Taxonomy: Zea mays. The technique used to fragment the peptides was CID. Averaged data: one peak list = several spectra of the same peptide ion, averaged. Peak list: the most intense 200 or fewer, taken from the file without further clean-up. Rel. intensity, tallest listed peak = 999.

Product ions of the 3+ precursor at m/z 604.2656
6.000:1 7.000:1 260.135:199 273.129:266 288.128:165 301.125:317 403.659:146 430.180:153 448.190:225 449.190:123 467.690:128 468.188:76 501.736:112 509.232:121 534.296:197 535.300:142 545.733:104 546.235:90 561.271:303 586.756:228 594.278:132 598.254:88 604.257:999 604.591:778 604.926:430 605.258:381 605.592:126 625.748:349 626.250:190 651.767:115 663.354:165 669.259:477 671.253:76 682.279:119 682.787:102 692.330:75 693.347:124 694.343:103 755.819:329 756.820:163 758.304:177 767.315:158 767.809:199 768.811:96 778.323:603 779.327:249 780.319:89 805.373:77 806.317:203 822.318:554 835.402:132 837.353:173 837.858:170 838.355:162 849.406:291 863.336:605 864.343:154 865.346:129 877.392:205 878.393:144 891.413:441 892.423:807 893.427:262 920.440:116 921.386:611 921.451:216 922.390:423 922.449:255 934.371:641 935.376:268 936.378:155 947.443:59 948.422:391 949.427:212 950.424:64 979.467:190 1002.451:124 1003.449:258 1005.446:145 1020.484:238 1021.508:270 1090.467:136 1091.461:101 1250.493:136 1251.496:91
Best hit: HYFIC(+57.02)GVAGHC(+57.02)SSGMK
Confidence: firm
Could also be: none found
Modified residues: carbamidomethylation on C5 and carbamidomethylation on C11
Intensity explained: 64%
Backbone bonds with an ion: 12 of 15
Order taken from the database: S12-G14, M15-K16
Peak labels: parent+++ (604.257); parent+++ 13C (604.591); y9 (934.371); y8 (863.336); b6 (778.323); y6 (669.259); parent+++ 13C2 (604.926); b8 (948.422); parent+++ 13C3 (605.258); y12++ (625.748); y14++ (755.819); b2 (301.125); b4 (561.271); a7 (849.406); y9 13C (935.376); a2 (273.129); b6 13C (779.327); b3 (448.190); b8 13C (949.427); b7 (877.392); y7 (806.317); b14++ 13C (767.809); y2-H2O (260.135); y12++ 13C (626.250); b14-H2O++ (758.304); y15++ (837.353); y15++ 13C (837.858); y15++ 13C2 (838.355); b14++ (767.315); y9 13C2 (936.378); y8 13C (864.343); b3-H2O (430.180); y7++ (403.659); b9 (1005.446); b7 13C (878.393); y11 (1090.467); y12 (1250.493); y8 13C2 (865.346); y9++ (467.690); b3 13C (449.190); y5 (509.232); a8 (920.440); b11++ (651.767); y11++ (545.733); y11 13C (1091.461); y12 13C (1251.496); y11++ 13C (546.235); b6 13C2 (780.319); parent-H2O+++ (598.254); y9++ 13C (468.188); b8 13C2 (950.424)